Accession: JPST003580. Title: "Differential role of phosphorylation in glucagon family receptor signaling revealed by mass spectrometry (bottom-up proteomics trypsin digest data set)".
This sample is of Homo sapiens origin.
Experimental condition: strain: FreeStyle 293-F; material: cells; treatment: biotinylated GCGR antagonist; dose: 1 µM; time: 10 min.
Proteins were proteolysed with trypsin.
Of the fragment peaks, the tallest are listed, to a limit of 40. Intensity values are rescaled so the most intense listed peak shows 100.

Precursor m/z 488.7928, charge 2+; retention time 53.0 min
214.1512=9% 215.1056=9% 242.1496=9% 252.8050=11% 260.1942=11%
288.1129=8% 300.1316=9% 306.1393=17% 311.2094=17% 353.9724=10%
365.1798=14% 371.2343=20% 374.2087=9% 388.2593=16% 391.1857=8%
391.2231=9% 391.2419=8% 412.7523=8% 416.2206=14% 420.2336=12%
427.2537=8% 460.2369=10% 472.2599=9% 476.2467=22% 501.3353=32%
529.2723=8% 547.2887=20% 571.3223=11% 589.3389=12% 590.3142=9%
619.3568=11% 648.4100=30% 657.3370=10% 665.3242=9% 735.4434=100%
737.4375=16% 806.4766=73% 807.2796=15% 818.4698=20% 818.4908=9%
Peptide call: (+57.02)-IASFLQLK
Conf.: fairly high, 85%
Also possible: something unlisted (very low, 15%)
PTMs: carbamidomethylation on the N-terminus
Backbone bonds with an ion: 6 of 7
Taxon: Homo sapiens
Stretches of unproven order: L7-K8
Assignments:
214.1512=9%[a2] 215.1056=9%[n/a] 242.1496=9%[b2] 252.8050=11%[n/a] 260.1942=11%[y2]
288.1129=8%[n/a] 300.1316=9%[n/a] 306.1393=17%[n/a] 311.2094=17%[n/a] 353.9724=10%[n/a]
365.1798=14%[n/a] 371.2343=20%[y3-NH3] 374.2087=9%[n/a] 388.2593=16%[y3] 391.1857=8%[n/a]
391.2231=9%[n/a] 391.2419=8%[n/a] 412.7523=8%[n/a] 416.2206=14%[n/a] 420.2336=12%[n/a]
427.2537=8%[n/a] 460.2369=10%[n/a] 472.2599=9%[n/a] 476.2467=22%[b4] 501.3353=32%[y4]
529.2723=8%[n/a] 547.2887=20%[n/a] 571.3223=11%[b5-H2O] 589.3389=12%[b5] 590.3142=9%[n/a]
619.3568=11%[n/a] 648.4100=30%[y5] 657.3370=10%[n/a] 665.3242=9%[n/a] 735.4434=100%[y6]
737.4375=16%[n/a] 806.4766=73%[y7] 807.2796=15%[n/a] 818.4698=20%[n/a] 818.4908=9%[n/a]